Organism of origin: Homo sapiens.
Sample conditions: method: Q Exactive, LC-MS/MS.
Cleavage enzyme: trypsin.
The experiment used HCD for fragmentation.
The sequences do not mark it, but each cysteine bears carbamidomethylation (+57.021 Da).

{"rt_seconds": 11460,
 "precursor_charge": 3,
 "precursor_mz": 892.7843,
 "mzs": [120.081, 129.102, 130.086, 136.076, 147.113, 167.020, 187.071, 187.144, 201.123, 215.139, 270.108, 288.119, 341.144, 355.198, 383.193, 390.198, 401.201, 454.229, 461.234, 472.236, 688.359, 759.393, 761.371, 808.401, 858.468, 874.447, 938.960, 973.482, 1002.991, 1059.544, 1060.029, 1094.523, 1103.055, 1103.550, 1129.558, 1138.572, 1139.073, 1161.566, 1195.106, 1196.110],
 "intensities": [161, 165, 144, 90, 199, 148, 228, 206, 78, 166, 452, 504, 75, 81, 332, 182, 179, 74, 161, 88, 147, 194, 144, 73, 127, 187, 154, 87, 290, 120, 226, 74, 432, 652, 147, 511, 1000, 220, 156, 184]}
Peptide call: DATIASLEETNRTLTSDVANLANEK
Confidence: 99%
Theoretical neutral mass: 2675.3250 Da
Share of listed intensity explained: 83%
Annotation: y1 at 147.113, y3 at 390.198, y4 at 461.234, y6 at 688.359, y7 at 759.393, y8 at 858.468, y9 at 973.482, y11 at 1161.566, y18^2 at 1002.991, y19^2 at 1059.544, y20^2 at 1103.055, y21^2 at 1138.572, y22^2 at 1195.106, b2 at 187.071, b3 at 288.119, b4 at 401.201, b5 at 472.236, y1-H2O at 129.102, y1-NH3 at 130.086, y20-NH3^2 at 1094.523, y21-H2O^2 at 1129.558, b3-H2O at 270.108, b4-H2O at 383.193, b5-H2O at 454.229, int TI-CO at 187.144, int SL at 201.123, int TI at 215.139, y20^2 M+1 at 1103.550, y21^2 M+1 at 1139.073